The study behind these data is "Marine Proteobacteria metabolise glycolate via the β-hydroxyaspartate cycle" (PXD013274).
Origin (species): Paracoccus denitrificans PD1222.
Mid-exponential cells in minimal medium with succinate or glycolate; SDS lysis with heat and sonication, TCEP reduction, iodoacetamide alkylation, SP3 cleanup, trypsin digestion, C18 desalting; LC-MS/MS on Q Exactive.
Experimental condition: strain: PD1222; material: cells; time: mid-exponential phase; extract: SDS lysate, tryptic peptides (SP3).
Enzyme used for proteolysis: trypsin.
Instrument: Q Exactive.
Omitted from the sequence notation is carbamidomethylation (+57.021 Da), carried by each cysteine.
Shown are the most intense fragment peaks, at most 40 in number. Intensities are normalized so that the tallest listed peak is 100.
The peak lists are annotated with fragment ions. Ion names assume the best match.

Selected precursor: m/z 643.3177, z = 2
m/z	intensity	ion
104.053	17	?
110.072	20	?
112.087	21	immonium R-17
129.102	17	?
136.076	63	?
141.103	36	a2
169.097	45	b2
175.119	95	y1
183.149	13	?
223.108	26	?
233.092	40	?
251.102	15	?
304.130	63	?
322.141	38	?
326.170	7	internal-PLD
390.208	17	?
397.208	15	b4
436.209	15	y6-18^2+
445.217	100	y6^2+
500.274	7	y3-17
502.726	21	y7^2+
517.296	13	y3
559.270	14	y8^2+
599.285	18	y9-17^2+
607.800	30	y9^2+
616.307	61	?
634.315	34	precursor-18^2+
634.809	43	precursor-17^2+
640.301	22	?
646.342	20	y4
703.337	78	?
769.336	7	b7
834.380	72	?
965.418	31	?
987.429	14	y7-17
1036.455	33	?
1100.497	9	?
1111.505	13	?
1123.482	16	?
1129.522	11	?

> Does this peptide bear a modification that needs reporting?
No reportable modification.

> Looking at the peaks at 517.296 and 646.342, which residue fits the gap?
Observed 129.046, residue mass 129.043, matched to glutamate (E).

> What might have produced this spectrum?
  APLDQDEWRR (prob. 0.99)

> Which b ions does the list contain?
b2, b4 and b7.

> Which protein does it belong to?
Arsenate reductase related protein (Pden_4041, A1B9B3), residues 32 to 41.